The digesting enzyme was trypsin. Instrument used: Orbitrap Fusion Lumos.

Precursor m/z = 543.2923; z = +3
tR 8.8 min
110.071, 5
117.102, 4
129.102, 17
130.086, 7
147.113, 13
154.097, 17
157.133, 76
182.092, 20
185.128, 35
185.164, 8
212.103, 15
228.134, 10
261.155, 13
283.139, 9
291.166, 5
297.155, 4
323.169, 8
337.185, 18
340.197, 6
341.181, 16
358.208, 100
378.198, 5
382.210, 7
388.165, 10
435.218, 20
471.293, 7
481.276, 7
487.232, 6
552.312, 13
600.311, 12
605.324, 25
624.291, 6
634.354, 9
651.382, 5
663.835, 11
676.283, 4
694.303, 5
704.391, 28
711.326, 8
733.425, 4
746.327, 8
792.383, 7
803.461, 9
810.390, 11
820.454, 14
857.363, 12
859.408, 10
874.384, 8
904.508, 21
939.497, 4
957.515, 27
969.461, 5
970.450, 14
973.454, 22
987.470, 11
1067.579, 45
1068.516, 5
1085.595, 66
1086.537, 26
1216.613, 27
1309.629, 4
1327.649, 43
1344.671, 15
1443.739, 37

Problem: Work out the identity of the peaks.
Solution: 147.113 [y1]; 261.155 [y2]; 358.208 [y3]; 471.293 [y4]; 634.354 [y5]; 733.425 [y6]; 820.454 [y7]; 957.515 [y8]; 1216.613 [y10]; 1344.671 [y11]; 1443.739 [y12]; 185.128 [b2]; 129.102 [y1-H2O]; 130.086 [y1-NH3]; 340.197 [y3-H2O]; 341.181 [y3-NH3]; 939.497 [y8-H2O]; 1327.649 [y11-NH3]; 663.835 [y11-H2O²⁺]; 157.133 [a2]; 212.103 [internal-PN]; 228.134 [internal-VQ]; 388.165 [internal-VQC[Carbamidomethyl]]; 487.232 [internal-VQC[Carbamidomethyl]V]; 110.071 [H immonium]

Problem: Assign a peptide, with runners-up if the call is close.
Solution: ALVQC[Carbamidomethyl]VHSVYIPNK
Reliability: 0.99